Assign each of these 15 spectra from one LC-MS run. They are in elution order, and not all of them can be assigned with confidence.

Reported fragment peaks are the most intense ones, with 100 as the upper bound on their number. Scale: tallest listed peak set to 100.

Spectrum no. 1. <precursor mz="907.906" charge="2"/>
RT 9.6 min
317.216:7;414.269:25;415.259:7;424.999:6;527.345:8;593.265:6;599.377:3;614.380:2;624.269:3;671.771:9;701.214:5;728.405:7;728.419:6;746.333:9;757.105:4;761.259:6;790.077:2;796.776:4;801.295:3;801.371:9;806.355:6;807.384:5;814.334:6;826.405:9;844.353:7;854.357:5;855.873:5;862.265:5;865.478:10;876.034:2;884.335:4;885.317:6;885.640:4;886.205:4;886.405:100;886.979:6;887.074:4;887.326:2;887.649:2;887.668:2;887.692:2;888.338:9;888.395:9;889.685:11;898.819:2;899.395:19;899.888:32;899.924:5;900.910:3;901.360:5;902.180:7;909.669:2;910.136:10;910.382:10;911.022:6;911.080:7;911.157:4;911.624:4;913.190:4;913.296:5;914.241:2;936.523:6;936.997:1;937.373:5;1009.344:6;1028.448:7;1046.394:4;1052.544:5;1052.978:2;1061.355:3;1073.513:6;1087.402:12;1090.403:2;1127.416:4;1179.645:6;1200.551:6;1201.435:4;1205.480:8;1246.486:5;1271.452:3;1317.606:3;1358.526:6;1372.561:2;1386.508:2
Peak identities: 317.216 is y3 | 414.269 is y4 | 527.345 is y5 | 614.380 is y6 | 728.419 is y8 | 806.355 is b15++ | 862.265 is b7-NH3 | 865.478 is y9 | 899.395 is prec-NH3++ | 936.523 is y10 | 1087.402 is b9 | 1127.416 is b10-NH3 | 1179.645 is y12 | 1201.435 is b11 | 1271.452 is b12-NH3
Best match: [Carbamyl]-SQC[Carbamidomethyl]GC[Carbamidomethyl]KDAHGGSIPLGK - 0.80

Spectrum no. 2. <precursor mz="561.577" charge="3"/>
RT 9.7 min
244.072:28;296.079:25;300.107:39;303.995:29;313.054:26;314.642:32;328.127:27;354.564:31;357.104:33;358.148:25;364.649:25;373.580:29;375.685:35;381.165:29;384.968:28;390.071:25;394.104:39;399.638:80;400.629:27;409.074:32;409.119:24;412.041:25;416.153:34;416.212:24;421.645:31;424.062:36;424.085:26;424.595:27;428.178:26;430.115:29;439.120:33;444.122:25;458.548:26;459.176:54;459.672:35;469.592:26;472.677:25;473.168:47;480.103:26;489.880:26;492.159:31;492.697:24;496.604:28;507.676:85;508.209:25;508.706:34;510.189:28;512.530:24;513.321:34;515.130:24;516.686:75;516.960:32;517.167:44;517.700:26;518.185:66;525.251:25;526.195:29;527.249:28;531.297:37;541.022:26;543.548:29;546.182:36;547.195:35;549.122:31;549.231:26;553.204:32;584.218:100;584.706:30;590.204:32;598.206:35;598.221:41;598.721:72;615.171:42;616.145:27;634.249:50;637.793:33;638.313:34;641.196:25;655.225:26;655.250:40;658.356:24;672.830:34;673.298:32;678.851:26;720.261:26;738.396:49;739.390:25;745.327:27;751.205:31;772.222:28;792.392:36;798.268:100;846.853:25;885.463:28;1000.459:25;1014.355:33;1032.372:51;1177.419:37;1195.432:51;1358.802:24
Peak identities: 244.072 is a2 | 399.638 is b6++ | 473.168 is b7++ | 507.676 is b8-H2O++ | 516.686 is b8++ | 518.185 is a4 | 546.182 is b4 | 598.221 is b9++ | 738.396 is y6 | 798.268 is b6 | 885.463 is y7 | 1014.355 is b8-H2O | 1032.372 is b8 | 1177.419 is b9-H2O | 1195.432 is b9
Best match: [Glu->pyro-Glu]-EC[Carbamidomethyl]HHHDFSYVIEK - 0.30

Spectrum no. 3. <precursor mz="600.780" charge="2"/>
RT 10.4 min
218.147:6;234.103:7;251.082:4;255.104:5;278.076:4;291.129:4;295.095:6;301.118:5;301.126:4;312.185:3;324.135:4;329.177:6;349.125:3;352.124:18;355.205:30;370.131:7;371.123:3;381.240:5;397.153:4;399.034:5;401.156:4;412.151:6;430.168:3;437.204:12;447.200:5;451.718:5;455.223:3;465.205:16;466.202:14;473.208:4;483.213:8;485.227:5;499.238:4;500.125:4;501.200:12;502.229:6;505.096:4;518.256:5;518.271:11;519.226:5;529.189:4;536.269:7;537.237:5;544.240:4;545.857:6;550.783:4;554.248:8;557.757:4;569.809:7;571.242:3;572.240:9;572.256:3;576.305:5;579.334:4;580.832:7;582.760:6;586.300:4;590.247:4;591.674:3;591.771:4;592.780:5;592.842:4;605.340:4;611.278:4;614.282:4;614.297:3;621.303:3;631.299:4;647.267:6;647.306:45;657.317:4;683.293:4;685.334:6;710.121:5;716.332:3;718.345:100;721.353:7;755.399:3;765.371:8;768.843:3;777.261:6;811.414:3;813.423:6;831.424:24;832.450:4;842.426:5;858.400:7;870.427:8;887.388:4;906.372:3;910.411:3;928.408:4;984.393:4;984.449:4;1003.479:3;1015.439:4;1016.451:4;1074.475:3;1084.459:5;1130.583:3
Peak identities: 218.147 is y2 | 301.126 is internal YH | 352.124 is b5-H2O | 355.205 is y3 | 370.131 is b5 | 430.168 is internal EYH | 455.223 is a6 | 465.205 is b6-H2O | 483.213 is b6 | 499.238 is y10-NH3++ | 501.200 is internal AEYH | 518.271 is y4 | 554.248 is b7 | 591.771 is prec-H2O++ | 647.306 is y5 | 683.293 is b8 | 718.345 is y6 | 813.423 is y7-H2O | 831.424 is y7
Best match: EGGGS[Dehydrated]LAEYHAK - 0.50; alternatively E[Dehydrated]GGGSLAEYHAK - 0.35

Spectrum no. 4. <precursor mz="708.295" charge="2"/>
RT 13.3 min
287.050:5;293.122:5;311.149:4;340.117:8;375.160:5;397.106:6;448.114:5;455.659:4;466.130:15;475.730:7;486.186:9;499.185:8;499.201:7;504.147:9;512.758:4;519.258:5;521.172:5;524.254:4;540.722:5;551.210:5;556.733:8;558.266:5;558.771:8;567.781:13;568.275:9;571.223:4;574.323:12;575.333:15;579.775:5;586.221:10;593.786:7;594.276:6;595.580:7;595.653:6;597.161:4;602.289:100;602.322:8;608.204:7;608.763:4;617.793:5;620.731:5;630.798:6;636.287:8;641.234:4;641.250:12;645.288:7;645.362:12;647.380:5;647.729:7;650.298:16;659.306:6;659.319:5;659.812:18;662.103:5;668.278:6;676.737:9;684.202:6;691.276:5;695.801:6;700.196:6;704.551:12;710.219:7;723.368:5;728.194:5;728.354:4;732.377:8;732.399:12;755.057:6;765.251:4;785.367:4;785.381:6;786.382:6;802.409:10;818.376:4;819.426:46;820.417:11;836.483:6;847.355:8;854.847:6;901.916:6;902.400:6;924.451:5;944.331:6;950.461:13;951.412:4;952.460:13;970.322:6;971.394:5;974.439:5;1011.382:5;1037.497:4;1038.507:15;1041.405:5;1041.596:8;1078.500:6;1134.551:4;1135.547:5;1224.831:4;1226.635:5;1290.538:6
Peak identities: 448.114 is b5-H2O | 466.130 is b5 | 475.730 is y9++ | 499.201 is b6-H3PO4 | 519.258 is y10++ | 558.771 is y11-H2O++ | 567.781 is y11++ | 574.323 is y5 | 586.221 is b7-H3PO4 | 597.161 is b6 | 602.289 is y12-H3PO4++ | 630.798 is y13-H3PO4++ | 645.362 is y6 | 659.319 is prec-H3PO4++ | 684.202 is b7 | 732.399 is y7 | 802.409 is y8-NH3 | 819.426 is y8 | 950.461 is y9 | 970.322 is b10 | 1037.497 is y10 | 1134.551 is y11 | 1135.547 is y11 isotope
Best match: GGS[Phospho]PSMSSAQVATR - 0.98
Elemental formula: C52H91N18O24PS
Bonds covered: 8 of 13

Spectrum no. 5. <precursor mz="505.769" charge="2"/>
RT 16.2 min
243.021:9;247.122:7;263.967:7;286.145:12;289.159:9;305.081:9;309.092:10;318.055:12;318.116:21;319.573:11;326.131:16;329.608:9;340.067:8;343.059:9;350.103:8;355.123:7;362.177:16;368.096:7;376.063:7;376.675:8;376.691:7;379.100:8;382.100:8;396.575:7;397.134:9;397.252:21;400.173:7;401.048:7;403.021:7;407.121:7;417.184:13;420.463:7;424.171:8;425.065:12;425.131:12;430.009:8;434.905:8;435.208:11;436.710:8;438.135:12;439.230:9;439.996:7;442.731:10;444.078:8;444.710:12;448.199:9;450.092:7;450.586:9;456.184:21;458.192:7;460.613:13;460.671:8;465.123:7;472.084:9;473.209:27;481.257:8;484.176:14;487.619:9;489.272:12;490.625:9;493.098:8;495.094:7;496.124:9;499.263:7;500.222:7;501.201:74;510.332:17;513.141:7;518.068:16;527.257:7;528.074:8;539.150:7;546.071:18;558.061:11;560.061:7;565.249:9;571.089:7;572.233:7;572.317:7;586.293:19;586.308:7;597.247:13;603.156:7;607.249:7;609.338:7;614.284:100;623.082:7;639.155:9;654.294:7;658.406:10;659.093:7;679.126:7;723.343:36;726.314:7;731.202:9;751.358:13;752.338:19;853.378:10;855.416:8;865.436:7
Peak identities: -
Best match: unknown

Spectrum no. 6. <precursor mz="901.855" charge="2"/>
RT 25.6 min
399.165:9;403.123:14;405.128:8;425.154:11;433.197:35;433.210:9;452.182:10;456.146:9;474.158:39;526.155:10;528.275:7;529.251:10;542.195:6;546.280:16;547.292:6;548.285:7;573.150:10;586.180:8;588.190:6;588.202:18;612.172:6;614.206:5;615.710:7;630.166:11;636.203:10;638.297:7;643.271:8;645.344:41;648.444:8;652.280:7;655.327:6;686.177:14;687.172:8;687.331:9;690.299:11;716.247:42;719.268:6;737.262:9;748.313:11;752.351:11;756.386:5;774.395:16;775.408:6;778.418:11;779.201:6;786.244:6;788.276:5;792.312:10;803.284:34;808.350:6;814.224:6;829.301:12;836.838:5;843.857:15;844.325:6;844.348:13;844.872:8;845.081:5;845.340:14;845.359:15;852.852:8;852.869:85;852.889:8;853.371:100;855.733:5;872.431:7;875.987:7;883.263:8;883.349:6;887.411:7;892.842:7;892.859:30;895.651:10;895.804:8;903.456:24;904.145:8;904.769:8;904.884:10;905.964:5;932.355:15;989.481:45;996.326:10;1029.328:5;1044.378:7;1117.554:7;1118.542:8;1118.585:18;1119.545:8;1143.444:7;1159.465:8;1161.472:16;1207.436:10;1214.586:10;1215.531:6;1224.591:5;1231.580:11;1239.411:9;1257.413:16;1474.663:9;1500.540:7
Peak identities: 403.123 is b4-H3PO4 | 433.210 is y3 | 474.158 is b5-H3PO4 | 528.275 is y4-H2O | 529.251 is y4-NH3 | 546.280 is y4 | 588.202 is b6-H3PO4 | 645.344 is y5 | 686.177 is b6 | 716.247 is b7-H3PO4 | 756.386 is y6-H2O | 774.395 is y6 | 786.244 is a7 | 792.312 is y13-NH3++ | 803.284 is b8-H3PO4 | 814.224 is b7 | 852.869 is prec-H3PO4++ | 853.371 is prec-H3PO4++ isotope | 883.263 is b8-H2O | 892.859 is prec-H2O++ | 989.481 is y8 | 1029.328 is b9 | 1117.554 is y9 | 1159.465 is b11-H3PO4 | 1231.580 is y10 | 1239.411 is b11-H2O | 1257.413 is b11
Best match: SDMS[Phospho]ANQSQEVLEER - 0.55; alternatively S[Phospho]DMSANQSQEVLEER - 0.40

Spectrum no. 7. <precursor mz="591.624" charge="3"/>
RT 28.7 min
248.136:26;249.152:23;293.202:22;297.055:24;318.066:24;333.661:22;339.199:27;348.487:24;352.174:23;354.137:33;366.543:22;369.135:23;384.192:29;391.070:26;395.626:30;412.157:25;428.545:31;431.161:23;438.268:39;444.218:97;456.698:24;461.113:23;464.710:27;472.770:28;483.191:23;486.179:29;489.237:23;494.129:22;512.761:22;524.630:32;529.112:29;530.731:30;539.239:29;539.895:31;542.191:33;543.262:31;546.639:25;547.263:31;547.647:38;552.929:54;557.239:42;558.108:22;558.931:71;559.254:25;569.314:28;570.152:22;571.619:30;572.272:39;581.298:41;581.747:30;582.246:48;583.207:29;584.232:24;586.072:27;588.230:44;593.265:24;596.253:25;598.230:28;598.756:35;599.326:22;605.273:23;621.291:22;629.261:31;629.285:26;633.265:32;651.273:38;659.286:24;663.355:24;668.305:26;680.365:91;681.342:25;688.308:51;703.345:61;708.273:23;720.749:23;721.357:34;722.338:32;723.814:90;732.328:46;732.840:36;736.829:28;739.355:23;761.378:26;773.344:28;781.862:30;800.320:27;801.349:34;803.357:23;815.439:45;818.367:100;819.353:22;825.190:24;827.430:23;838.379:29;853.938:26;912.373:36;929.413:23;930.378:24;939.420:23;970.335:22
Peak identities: -
Best match: no reliable match

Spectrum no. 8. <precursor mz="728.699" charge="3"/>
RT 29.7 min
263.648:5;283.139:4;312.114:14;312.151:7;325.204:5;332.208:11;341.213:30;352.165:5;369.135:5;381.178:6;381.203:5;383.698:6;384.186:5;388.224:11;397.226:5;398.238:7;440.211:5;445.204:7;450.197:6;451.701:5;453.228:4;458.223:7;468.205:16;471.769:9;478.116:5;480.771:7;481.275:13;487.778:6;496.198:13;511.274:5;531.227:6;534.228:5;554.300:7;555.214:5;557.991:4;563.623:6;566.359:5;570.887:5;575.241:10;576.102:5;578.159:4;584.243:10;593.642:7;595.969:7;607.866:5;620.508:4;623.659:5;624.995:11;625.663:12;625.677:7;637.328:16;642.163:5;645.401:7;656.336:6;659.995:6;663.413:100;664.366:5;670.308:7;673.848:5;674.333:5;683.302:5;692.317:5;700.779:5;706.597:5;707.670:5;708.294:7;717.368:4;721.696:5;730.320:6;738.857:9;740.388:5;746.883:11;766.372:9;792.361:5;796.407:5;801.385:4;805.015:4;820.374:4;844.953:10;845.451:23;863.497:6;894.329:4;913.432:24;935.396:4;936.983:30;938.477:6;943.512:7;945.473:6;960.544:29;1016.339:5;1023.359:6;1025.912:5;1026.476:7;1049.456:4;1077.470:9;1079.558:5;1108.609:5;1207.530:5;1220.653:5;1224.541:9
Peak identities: 312.114 is b3 | 332.208 is y6++ | 341.213 is y3 | 445.204 is internal EFPA | 468.205 is a5 | 471.769 is y9-H2O++ | 480.771 is y9++ | 496.198 is b5 | 554.300 is y10++ | 566.359 is y5 | 575.241 is b6-H2O | 624.995 is y17+++ | 663.413 is y6 | 673.848 is y12-H2O++ | 674.333 is y12-NH3++ | 692.317 is b7 | 746.883 is y13++ | 796.407 is y14++ | 820.374 is b8 | 844.953 is y15++ | 863.497 is y8 | 913.432 is b17-H2O++ | 936.983 is y17++ | 943.512 is y9-NH3 | 960.544 is y9 | 1077.470 is b10 | 1207.530 is b11-NH3 | 1224.541 is b11
Best match: [Glu->pyro-Glu]-EAEPSPVQQEFPAEPPKPPK - 0.75

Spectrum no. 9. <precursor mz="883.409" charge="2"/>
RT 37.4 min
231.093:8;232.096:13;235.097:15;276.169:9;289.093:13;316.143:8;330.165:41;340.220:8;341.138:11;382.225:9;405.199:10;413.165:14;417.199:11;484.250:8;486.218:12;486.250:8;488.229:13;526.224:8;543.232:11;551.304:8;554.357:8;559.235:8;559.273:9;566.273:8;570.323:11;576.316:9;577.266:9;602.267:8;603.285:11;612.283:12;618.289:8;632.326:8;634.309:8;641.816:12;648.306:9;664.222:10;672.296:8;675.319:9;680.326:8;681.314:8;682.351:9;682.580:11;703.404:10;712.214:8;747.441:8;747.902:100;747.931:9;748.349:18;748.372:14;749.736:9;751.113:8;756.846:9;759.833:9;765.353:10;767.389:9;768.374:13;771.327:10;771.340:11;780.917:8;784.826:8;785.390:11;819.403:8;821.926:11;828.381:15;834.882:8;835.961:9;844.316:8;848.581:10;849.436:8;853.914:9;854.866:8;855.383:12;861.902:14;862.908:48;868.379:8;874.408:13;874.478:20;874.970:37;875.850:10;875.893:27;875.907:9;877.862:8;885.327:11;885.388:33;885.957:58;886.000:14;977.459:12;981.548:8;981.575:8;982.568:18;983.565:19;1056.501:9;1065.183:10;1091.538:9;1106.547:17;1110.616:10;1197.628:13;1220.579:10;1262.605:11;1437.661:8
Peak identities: 231.093 is b2 | 330.165 is b3 | 405.199 is y3 | 417.199 is b4 | 486.218 is b5-H2O | 543.232 is b6-H2O | 559.273 is y5-H2O | 603.285 is y9++ | 675.319 is y11++ | 681.314 is b12++ | 748.372 is y6 | 768.374 is y13++ | 855.383 is b8 | 874.408 is prec-H2O++ | 1262.605 is y10
Best match: TEVSSGFFYK[Carbamyl]TAEEK - 0.25; alternatively TEVSSGFFYKTAEEK[Carbamyl] - 0.10

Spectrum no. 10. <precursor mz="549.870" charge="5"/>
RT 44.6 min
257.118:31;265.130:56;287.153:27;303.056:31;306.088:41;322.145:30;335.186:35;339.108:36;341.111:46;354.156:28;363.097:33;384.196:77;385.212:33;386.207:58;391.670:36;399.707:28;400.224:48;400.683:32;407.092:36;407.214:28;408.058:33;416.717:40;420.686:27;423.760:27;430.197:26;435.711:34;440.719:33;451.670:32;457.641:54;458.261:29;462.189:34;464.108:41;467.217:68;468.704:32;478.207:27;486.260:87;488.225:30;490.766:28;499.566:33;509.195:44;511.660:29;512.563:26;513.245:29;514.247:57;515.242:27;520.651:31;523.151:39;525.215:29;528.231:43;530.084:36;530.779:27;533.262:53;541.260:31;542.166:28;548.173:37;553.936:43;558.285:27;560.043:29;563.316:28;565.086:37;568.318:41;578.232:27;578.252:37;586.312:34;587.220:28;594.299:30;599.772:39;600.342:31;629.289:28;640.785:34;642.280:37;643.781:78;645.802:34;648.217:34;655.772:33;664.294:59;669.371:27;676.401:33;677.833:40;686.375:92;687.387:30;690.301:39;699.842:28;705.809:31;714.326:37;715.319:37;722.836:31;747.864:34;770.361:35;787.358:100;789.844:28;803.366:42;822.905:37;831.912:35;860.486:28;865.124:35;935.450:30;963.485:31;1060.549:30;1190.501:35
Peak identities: 335.186 is y6-NH3++ | 384.196 is b3 | 385.212 is y3 | 399.707 is y7-NH3++ | 486.260 is y4 | 513.245 is b4 | 594.299 is b9++ | 686.375 is y6 | 714.326 is b11-NH3++ | 722.836 is b11++ | 787.358 is b12++
Best match: FVHEAEK[Carbamyl]FRPC[Carbamidomethyl]EIPFESLTTHK - 0.30

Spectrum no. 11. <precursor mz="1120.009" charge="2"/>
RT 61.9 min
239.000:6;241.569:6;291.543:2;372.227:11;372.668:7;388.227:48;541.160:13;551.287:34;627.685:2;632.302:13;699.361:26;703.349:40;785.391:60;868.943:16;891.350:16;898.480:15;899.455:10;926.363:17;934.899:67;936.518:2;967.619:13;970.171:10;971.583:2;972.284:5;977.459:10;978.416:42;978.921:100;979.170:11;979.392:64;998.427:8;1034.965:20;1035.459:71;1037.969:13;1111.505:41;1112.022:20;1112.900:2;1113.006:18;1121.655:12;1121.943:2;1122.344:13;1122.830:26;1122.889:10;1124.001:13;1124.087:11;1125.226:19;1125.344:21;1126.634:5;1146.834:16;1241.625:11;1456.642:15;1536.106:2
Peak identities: 388.227 is y3 | 551.287 is y4 | 785.391 is y6 | 898.480 is y7 | 934.899 is y16++ | 978.416 is y17++ | 998.427 is b10 | 1034.965 is y18++ | 1111.505 is b11 | 1241.625 is y10
Best match: AVISPD[Dehydrated]GEC[Carbamidomethyl]SIDDLSFYVNR - 0.15; alternatively AVISPDGEC[Carbamidomethyl]S[Dehydrated]IDDLSFYVNR - 0.10; alternatively AVISPDGE[Dehydrated]C[Carbamidomethyl]SIDDLSFYVNR - 0.10

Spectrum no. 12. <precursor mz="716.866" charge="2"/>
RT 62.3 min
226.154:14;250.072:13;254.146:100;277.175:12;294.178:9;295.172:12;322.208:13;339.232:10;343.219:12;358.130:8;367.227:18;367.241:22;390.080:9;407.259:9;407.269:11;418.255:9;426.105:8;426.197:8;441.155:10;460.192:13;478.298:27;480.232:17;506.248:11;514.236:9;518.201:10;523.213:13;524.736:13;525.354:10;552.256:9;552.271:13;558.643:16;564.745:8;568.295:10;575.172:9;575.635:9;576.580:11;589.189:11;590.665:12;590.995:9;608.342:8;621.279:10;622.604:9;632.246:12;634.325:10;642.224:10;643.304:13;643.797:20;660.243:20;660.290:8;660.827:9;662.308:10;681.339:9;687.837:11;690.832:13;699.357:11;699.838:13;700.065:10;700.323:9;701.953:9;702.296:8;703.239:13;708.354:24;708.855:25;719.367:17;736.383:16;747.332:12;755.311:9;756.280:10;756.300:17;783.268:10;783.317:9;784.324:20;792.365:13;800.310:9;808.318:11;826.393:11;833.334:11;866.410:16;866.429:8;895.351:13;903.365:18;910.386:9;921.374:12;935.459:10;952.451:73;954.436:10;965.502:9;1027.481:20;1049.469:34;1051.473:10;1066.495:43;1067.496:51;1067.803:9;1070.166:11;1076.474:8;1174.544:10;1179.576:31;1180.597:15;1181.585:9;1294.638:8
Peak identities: 226.154 is a2 | 254.146 is b2 | 294.178 is y2 | 339.232 is a3 | 367.227 is b3 | 407.269 is y3 | 478.298 is y4 | 524.736 is y9-H2O++ | 568.295 is b5 | 708.354 is prec-NH3++ | 708.855 is prec-NH3++ isotope | 719.367 is y6-NH3 | 736.383 is y6 | 826.393 is b7 | 952.451 is y8 | 1049.469 is y9-NH3 | 1066.495 is y9 | 1067.496 is y9 isotope | 1179.576 is y10
Best match: [Delta:H(2)C(2)]-INLNSEEEALFK - 0.85
Bonds covered: 9 of 11

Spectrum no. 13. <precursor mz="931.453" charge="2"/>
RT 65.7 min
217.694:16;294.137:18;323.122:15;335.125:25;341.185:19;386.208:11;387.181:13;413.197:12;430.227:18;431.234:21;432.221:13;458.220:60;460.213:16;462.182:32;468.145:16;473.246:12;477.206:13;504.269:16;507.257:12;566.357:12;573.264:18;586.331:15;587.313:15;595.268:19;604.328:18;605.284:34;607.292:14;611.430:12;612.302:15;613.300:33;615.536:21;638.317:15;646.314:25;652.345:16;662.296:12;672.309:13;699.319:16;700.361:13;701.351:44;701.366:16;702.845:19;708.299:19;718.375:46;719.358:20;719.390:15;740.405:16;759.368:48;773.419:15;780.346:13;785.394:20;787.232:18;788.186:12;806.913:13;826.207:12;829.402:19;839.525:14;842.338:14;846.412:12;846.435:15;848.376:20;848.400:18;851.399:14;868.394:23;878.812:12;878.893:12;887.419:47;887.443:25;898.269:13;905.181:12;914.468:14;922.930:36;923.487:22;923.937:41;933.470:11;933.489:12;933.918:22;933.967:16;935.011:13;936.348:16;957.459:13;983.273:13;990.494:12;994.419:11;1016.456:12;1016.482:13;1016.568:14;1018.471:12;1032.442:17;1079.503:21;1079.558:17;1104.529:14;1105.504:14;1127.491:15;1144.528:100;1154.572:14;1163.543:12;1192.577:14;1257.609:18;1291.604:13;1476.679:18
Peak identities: 430.227 is a4 | 458.220 is b4 | 477.206 is internal QFNS | 595.268 is y6-NH3 | 605.284 is b5 | 612.302 is y6 | 700.361 is b6-H2O | 701.351 is b6-NH3 | 702.845 is y12++ | 718.375 is b6 | 759.368 is y7 | 829.402 is b7-NH3 | 846.435 is b7 | 887.443 is y8 | 922.930 is prec-NH3++ | 957.459 is b8-H2O | 1016.482 is y9 | 1127.491 is y10-NH3 | 1144.528 is y10 | 1257.609 is y11
Best match: TNLEFLQEQFNSIAAH - 0.80

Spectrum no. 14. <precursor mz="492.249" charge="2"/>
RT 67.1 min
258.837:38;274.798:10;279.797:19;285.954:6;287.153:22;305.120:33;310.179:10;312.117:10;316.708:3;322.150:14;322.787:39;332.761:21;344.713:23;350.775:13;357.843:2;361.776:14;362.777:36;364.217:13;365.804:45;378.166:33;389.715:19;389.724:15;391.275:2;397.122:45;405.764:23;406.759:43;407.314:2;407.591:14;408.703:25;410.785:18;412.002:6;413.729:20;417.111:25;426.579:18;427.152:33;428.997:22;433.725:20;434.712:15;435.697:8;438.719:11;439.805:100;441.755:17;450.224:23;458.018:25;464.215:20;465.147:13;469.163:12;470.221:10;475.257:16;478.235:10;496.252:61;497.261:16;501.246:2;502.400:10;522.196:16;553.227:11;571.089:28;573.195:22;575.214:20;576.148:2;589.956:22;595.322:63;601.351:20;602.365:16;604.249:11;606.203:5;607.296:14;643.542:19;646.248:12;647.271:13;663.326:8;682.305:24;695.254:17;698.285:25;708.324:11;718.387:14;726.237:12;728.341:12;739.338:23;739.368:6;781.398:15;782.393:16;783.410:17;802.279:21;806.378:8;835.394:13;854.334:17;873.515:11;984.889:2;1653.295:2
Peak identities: 310.179 is y2 | 496.252 is y3 | 595.322 is y4 | 781.398 is y5
Best match: TTWVWYK - 0.65

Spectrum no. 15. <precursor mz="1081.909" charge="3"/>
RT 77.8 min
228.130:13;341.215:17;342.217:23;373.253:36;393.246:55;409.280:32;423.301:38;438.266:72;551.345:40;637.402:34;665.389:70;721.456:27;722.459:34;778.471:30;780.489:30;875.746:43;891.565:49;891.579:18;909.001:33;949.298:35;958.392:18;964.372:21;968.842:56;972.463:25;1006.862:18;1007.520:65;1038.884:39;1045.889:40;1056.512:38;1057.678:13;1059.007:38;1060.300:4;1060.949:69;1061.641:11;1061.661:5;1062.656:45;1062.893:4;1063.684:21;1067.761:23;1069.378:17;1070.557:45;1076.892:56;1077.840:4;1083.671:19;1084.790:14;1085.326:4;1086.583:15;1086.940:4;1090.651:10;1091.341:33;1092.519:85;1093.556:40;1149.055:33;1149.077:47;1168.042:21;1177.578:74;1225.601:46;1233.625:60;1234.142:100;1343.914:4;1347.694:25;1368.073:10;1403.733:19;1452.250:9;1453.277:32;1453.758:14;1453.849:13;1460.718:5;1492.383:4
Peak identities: -
Best match: none found

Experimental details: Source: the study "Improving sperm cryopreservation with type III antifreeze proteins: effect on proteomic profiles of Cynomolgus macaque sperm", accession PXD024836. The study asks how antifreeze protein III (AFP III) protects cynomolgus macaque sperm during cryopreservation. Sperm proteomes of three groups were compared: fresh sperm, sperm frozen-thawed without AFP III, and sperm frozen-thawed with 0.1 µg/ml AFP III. Sample conditions: organism: Macaca fascicularis; material: sperm. Protein digestion was performed with trypsin. Acquired on timsTOF Pro.